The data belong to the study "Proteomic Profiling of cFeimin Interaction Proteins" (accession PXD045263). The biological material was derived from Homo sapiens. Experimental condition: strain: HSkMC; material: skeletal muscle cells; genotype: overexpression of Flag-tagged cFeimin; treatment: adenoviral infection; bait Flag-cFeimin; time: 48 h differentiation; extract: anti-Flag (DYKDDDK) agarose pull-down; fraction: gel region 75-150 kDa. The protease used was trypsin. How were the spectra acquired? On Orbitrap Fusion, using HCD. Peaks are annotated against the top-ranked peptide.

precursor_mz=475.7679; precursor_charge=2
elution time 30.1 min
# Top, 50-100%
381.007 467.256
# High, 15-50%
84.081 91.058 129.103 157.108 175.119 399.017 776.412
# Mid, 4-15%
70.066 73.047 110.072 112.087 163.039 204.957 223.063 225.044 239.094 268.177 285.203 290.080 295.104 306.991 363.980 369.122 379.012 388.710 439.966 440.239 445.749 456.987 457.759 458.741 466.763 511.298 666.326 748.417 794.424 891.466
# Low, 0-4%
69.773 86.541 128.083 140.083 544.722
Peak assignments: 175.119 y1+ +R, 440.239 y3+ +QH, 666.326 y5+ +PE, 794.424 y6+ +K, 285.203 b2+ +RK, 511.298 b4+ +PE, 776.412 b6+ +QH, 388.710 b6++, 157.108 y1-H2O+, 268.177 b2-NH3+, 748.417 a6+, 466.763 parent-H2O++, 467.256 parent-NH3++, 70.066 immonium P, 84.081 immonium K-NH3, 110.072 immonium H, 112.087 immonium R-NH3
Suggested sequence: RKPEQHR
Chance of being right: 90%
PTMs: none
Formula: C39H67N17O11
Theoretical neutral mass: 949.5206 Da
Mass error: +0.7 ppm
Explained intensity: 47%
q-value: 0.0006
Protein match: Ubiquitin carboxyl-terminal hydrolase 11 (USP11, P51784)
Taxon: Homo sapiens
Neutral mass: 949.521 Da